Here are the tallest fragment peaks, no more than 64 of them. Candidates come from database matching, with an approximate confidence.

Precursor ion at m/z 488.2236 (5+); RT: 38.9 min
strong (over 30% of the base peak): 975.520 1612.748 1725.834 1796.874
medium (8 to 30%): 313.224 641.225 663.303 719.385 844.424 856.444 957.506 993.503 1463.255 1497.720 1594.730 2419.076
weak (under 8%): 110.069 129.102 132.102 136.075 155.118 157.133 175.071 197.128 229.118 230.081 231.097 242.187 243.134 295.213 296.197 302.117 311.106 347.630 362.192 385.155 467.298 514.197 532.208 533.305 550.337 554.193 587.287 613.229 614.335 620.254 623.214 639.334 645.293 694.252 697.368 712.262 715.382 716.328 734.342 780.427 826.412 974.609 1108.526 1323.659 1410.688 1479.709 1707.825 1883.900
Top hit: YM[Oxidation]QDSAIDSSSKDHHWSRGTL, 99%
Molecular formula: C102H153N31O37S; Bonds covered: 14 of 20; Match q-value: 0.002; From protein: Tyrosine-protein phosphatase non-receptor type 13 (PTPN13, Q12923); Protein's organism: Homo sapiens; Stretches of unproven order: Y1-M2, Q3-D4, S11-K12, S17-T20
Annotated peaks: y1 (132.102), y5 (533.305), y6 (719.385), y7 (856.444), y8 (993.503), y9 (1108.526), y11 (1323.659), y12 (1410.688), y13 (1497.720), y14 (1612.748), y15 (1725.834), y16 (1796.874), y17 (1883.900), b2 (311.106), b4 (554.193), b5 (641.225), b6 (712.262), y13-H2O (1479.709), y14-H2O (1594.730), y15-H2O (1707.825), b5-H2O (623.214), b6-H2O (694.252), a5 (613.229), int(SS) (175.071), int(ID) (229.118), Y immonium (136.075)
Looks chimeric with: KLAPGM[Oxidation]TEI, 2+, precursor 488.26. Ions: b2 (242.187), b3 (313.224), y3 (362.192), b5 (467.298), b6 (614.335), y6 (663.303), b7 (715.382), y7 (734.342), b8 (844.424)

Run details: The sample is from Homo sapiens. Conditions of this sample: run type: fraction series; strain: SK-N-MC expressing HLA-A*02:01; material: cells; health: Ewing sarcoma; treatment: untreated; extract: HLA class I peptides (bb7.2 immunoprecipitation); fraction: 8. Protease treatment was omitted before the peptides were measured. Acquired on Orbitrap Fusion.